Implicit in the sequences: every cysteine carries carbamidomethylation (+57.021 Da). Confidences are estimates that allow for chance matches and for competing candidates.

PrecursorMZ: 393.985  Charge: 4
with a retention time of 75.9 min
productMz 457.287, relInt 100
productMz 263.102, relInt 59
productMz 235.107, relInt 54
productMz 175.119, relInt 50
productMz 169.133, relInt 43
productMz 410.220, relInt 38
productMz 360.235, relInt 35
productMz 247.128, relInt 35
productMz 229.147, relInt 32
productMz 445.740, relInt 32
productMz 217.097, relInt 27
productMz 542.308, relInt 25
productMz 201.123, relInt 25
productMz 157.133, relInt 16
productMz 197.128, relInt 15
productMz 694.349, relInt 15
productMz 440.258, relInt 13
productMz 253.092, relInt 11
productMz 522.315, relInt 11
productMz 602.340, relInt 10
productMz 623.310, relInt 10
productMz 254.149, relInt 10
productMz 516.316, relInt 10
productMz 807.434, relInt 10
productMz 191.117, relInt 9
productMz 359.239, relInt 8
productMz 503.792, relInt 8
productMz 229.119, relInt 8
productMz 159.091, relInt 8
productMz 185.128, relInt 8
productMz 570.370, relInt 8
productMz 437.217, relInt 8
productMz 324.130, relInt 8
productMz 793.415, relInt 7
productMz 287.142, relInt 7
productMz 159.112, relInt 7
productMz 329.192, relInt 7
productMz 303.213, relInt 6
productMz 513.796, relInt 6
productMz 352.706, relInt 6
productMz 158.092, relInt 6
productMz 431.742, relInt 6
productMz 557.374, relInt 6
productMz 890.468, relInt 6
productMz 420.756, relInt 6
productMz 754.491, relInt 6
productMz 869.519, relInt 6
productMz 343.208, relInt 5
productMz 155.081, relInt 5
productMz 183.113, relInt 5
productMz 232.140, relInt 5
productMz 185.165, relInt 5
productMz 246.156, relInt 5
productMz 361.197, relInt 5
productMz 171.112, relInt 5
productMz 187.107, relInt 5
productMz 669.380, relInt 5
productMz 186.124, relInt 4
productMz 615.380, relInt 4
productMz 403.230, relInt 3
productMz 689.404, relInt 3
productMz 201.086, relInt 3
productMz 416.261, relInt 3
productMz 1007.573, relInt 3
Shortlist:
1. PVGTLVHDALLPGKR (prob. 0.99)
Molecular formula: C71H121N21O19; Calculated monoisotopic mass: 1571.9148 Da; Observed mass: 1571.911 Da; Residues the ladder does not order: P1-V2, T4-V6
Interpreted peaks: y1 175.119, y2 303.213, y3 360.235, y4 457.287, y4^2 229.147, y5 570.370, y7 754.491, y8 869.519, y9^2 503.792, b2 197.128, b3 254.149, b7^2 352.706, b8^2 410.220, b9 890.468, b9^2 445.740, y1-17 158.092, y3-17 343.208, y4-17 440.258, a2 169.133, internal PG 155.081, internal AL-28 157.133, internal AL 185.128, internal GK 186.124, internal HD 253.092, internal HDA 324.130, internal HDAL 437.217

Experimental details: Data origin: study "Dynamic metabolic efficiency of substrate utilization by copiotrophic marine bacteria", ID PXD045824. The study covers Alteromonas macleodii and Ruegeria pomeroyi DSS-3. Conditions of this sample: strain: DSS-3; material: cells; medium: acetate. Proteins were proteolysed with trypsin. Note that the instrument was Orbitrap Fusion.